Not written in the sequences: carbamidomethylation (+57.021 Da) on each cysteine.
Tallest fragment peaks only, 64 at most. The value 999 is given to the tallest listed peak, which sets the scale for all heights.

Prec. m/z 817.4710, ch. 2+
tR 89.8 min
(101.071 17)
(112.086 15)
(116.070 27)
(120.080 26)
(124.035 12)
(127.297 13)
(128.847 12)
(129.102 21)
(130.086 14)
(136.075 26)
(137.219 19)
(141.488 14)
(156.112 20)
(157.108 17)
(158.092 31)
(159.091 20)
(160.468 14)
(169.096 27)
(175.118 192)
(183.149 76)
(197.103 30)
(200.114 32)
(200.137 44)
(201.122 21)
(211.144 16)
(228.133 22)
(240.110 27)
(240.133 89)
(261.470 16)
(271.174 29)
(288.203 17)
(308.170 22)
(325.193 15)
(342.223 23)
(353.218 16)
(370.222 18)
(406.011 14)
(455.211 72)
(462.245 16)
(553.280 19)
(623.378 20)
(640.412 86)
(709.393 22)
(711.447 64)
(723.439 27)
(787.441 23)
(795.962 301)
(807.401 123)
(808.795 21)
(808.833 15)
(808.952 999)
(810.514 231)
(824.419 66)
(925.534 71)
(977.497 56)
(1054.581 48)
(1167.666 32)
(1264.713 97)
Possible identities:
* [Carbamyl]-RGLPLEDVAPAALLR, 0.90
Chemical formula: C72H124N22O21
Monoisotopic mass: 1632.9311 Da
Error: -2.3 ppm
Intensity explained: 76%
Backbone bonds with an ion: 10 of 14
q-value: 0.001
Protein: Small ribosomal subunit protein uS5 (rpsE, P46790)
Residues: 180-194
Measured neutral mass: 1632.927 Da
Identified fragments: precursor-NH3²⁺ (808.952), y8 (810.514), y1 (175.118), b7-NH3 (807.401), y12 (1264.713), int(APA) (240.133), y6 (640.412), int(LP-CO) (183.149), int(PLED) (455.211), y9 (925.534), b7 (824.419), y7 (711.447), b9-NH3 (977.497), y10 (1054.581), y11 (1167.666), b1 (200.114), y1-NH3 (158.092), y2-NH3 (271.174), b2-NH3 (240.110), int(AP) (169.096), a3 (342.223), b6 (709.393), y6-NH3 (623.378), b3 (370.222), y2 (288.203), y1-H2O (157.108), int(PAAL) (353.218), int(LP) (211.144), b8²⁺ (462.245), immonium R-NH3 (112.086)

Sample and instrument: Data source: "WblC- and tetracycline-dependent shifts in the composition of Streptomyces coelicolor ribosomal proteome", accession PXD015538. Sample: Streptomyces coelicolor A3(2). Digestion enzyme: trypsin. Fragmentation was carried out by HCD, with Q Exactive as the instrument.